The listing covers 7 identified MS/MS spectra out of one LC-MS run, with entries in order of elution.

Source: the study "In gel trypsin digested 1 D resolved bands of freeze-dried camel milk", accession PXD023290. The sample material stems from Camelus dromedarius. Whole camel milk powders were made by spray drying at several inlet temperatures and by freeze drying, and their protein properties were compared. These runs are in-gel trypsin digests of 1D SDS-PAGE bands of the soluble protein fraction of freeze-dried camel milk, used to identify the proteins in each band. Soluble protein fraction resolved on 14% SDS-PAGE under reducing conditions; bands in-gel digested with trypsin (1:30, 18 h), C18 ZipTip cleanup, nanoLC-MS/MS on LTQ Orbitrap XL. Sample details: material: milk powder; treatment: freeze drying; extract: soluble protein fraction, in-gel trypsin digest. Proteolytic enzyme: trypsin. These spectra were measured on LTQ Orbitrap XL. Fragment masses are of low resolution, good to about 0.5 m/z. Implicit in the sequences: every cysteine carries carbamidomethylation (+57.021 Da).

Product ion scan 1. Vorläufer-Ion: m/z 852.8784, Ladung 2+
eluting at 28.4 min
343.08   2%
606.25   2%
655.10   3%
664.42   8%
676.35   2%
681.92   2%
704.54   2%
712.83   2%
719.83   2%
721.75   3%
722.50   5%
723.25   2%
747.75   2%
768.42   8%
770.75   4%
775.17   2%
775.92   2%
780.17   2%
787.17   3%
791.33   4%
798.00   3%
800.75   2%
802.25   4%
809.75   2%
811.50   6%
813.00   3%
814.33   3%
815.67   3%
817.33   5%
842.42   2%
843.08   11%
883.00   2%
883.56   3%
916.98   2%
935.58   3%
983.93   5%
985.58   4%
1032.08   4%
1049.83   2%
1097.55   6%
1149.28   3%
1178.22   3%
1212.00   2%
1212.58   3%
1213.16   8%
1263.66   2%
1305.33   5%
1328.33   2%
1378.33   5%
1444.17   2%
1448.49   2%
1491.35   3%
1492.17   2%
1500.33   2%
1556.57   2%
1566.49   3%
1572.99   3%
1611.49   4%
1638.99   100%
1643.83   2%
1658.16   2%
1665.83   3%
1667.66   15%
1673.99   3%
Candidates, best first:
1. FLDDDLTDDKM(ox)CAK picked at isotope +2 - 99%
Elemental formula: C70H111N17O28S2; Bond coverage: 6 of 13; Observed mass: 1703.742 Da (M+2 peak)
Assigned peaks:
768.42  y6+
1097.55  y9+
1212.58  y10+
664.42  y11++
721.75  y12++
606.25  b5+
1556.57  b13+
802.25  b7-H2O+
843.08  p-H2O++

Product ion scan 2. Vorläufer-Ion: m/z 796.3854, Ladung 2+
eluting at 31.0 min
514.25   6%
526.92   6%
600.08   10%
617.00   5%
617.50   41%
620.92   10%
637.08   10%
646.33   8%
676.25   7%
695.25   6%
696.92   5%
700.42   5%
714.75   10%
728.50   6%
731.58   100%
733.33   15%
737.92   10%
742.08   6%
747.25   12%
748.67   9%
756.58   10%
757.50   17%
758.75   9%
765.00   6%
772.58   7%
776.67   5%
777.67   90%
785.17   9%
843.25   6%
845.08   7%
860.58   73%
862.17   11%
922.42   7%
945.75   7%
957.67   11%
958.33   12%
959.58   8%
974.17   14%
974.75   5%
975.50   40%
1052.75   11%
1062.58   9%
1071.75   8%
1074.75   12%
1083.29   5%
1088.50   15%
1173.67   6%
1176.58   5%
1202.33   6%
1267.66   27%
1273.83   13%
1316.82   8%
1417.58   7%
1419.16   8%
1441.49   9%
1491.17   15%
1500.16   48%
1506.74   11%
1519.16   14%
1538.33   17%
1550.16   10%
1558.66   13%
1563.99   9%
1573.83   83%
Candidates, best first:
1. IWCRDNENLQSR picked at isotope +1 - 90%
Elemental formula: C65H103N23O22S; Bond coverage: 5 of 11; Observed mass: 1590.756 Da (M+1 peak)
Assigned peaks:
617.50  y5+
860.58  y7+
975.50  y8+
646.33  y10++
731.58  b5+
974.75  b7+
1088.50  b8+
728.50  y6-H2O+
1173.67  a9+
957.67  y8-H2O+ or b7-NH3+

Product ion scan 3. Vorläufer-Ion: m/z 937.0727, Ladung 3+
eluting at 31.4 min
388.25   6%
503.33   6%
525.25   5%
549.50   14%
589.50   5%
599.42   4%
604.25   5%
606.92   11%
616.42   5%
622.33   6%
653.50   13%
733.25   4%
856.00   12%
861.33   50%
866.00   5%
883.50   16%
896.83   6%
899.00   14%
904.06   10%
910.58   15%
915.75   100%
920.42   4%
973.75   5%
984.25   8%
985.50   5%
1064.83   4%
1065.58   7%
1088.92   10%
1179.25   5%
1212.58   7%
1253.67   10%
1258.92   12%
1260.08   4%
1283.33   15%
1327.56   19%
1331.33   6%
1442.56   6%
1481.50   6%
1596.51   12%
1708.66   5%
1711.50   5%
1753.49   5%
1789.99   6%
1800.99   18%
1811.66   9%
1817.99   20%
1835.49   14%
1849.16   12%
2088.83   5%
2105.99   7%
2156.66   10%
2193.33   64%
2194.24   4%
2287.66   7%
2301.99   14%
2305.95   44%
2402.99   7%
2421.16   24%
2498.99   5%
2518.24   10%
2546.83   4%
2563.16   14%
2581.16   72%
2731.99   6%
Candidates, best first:
1. NICDISCDKFLDDDLTDDKM(ox)CAK picked at isotope +1 - 99%
Elemental formula: C113H182N30O45S4; Bond coverage: 17 of 22; Observed mass: 2808.196 Da (M+1 peak)
Assigned peaks:
525.25  y4+
653.50  y5+
883.50  y7+
984.25  y8+
549.50  y9++
1212.58  y10+
606.92  y10++
1327.56  y11+
1442.56  y12+
915.75  y15++
973.75  y16++
2105.99  y17+
2193.33  y18+
2305.95  y19+
2421.16  y20+
2581.16  y21+
861.33  y21+++
899.00  y22+++
388.25  b3+
503.33  b4+
616.42  b5+
1253.67  b10+
1596.51  b13+
599.42  b5-NH3+
904.06  b15-H2O++
2563.16  y21-H2O+ or a21+
2194.24  y18+ M+1

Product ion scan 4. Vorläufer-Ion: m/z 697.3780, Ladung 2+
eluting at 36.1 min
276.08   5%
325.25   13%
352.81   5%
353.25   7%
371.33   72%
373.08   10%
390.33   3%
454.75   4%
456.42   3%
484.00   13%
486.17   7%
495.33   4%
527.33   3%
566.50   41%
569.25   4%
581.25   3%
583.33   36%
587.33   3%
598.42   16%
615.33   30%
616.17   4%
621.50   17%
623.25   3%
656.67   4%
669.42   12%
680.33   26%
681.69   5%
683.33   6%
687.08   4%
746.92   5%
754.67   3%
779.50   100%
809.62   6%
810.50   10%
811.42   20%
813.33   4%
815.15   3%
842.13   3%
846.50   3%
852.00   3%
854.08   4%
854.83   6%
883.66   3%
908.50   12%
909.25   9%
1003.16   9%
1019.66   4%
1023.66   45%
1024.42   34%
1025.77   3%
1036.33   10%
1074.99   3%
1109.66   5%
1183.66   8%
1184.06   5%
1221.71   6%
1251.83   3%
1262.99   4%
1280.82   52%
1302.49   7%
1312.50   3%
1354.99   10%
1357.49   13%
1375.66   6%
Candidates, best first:
1. LPFQEPVPDPVR - 99%
Elemental formula: C65H100N16O18; Bond coverage: 6 of 11; Observed mass: 1392.741 Da; Specificity: one end was not made by the enzyme
Assigned peaks:
371.33  y3+
583.33  y5+
779.50  y7+
390.33  y7++
454.75  y8++
1183.66  y10+
1280.82  y11+
615.33  b5+
811.42  b7+
1023.66  b9+
353.25  y3-H2O+
598.42  b5-NH3+
587.33  a5+
908.50  y8+ or b8+
616.17  b5+ M+1

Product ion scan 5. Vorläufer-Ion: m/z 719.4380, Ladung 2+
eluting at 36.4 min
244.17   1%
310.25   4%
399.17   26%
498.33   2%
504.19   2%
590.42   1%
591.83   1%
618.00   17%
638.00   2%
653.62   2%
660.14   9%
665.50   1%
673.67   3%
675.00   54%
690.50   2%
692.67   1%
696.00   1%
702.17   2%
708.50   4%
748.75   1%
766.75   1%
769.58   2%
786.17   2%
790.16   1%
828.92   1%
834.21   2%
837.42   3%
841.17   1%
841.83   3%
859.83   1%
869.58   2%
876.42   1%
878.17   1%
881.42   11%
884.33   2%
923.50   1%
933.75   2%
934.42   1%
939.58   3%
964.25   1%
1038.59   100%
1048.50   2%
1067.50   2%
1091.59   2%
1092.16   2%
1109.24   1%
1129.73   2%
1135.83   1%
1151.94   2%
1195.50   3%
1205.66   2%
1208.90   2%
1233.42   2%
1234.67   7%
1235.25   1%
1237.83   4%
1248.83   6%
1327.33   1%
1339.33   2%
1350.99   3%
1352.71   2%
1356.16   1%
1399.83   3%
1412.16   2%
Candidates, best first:
1. GLHPVPQPLVPVIA picked at isotope +1 - 99%
Elemental formula: C69H113N17O16; Bond coverage: 4 of 13; Protein: Beta-casein (CSN2, Q9TVD0); Residues: 219-232; Observed mass: 1436.861 Da (M+1 peak)
Assigned peaks:
399.17  y4+
498.33  y5+
708.50  y7+
939.58  b9+
1038.59  b10+
1234.67  b12+
618.00  b12++
1248.83  y12-H2O+

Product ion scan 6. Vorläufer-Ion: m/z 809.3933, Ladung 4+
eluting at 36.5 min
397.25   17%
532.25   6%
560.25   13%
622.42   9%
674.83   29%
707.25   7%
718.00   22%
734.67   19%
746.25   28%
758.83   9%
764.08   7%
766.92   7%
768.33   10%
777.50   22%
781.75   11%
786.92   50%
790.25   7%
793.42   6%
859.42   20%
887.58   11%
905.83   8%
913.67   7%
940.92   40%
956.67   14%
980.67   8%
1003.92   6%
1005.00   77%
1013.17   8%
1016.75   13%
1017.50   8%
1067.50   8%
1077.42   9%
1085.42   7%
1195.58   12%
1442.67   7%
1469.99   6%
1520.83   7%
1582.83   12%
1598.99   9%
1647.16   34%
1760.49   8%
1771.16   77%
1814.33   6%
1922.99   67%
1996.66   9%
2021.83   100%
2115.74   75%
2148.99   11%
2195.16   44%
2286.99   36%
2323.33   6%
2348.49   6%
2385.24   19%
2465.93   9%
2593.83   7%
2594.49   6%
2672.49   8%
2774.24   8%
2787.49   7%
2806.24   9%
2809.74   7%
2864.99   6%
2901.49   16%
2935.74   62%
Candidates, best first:
1. EGIDYWLAHKPLCSEKLEQWQCEKW picked at isotope +1 - 90%
Elemental formula: C147H213N37O42S2; Bond coverage: 9 of 24; Observed mass: 3233.544 Da (M+1 peak)
Assigned peaks:
622.42  y4+
718.00  y10++
905.83  y13++
2148.99  y16+
940.92  y21+++
1016.75  y23+++
764.08  b6+
1085.42  b9+
766.92  b19+++
2901.49  b23+
397.25  b4-H2O+
560.25  b5-H2O+
746.25  b6-H2O+
859.42  b7-H2O+
1067.50  b9-H2O+
1195.58  b10-H2O+
1077.42  b18-NH3++

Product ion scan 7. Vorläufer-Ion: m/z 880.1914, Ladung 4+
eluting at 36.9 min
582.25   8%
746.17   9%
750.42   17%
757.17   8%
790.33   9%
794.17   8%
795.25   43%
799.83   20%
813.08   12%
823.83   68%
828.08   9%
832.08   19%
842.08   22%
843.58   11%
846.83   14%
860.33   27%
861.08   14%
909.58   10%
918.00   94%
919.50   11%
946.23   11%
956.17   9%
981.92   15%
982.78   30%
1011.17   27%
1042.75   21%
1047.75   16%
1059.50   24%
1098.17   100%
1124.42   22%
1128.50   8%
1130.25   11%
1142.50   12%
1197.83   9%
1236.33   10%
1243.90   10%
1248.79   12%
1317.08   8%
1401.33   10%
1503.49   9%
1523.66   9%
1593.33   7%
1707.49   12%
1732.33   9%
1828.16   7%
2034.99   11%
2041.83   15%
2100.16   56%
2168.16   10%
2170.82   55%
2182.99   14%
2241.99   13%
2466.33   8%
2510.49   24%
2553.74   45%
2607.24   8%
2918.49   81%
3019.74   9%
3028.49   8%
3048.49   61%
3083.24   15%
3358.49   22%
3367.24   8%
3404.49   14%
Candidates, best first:
1. ILDKEGIDYWLAHKPLCSEKLEQWQCEK picked at isotope +1 - 99%
Elemental formula: C158H242N40O47S2; Bond coverage: 15 of 27; Observed mass: 3516.736 Da (M+1 peak)
Assigned peaks:
750.42  y5+
1248.79  y9+
813.08  y12++
918.00  y14++
981.92  y15++
2100.16  y16+
2170.82  y17+
1142.50  y18++
1317.08  y20++
2918.49  y23+
1059.50  y25+++
1047.75  b9+
842.08  b14++
757.17  b19+++
799.83  b20+++
2510.49  b21+
1124.42  b27+++
860.33  y6-H2O+
582.25  b5-NH3+